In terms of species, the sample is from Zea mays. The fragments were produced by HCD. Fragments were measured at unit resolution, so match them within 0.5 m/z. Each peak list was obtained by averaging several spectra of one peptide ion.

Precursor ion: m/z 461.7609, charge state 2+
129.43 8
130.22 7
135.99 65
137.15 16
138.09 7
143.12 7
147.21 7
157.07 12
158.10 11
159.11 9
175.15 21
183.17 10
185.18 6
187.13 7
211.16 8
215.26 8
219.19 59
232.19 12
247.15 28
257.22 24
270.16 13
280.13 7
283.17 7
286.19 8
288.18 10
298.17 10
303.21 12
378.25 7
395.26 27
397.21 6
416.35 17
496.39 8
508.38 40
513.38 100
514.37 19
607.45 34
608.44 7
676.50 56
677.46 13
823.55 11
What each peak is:
135.99 → immonium Y
157.07 → y1-18
175.15 → y1
215.26 → y2-17
219.19 → a2
232.19 → y2
247.15 → b2
257.22 → y5(2+)
286.19 → y3-17
303.21 → y3
416.35 → y4
496.39 → y5-17
513.38 → y5
514.37 → y5 isotope
676.50 → y6
677.46 → y6 isotope
823.55 → y7
Ranking:
1) VFYPLAGR: very strong
Mods: none; Theoretical neutral mass: 921.5072 Da; Matched intensity: 64%; Order not shown by the fragments: none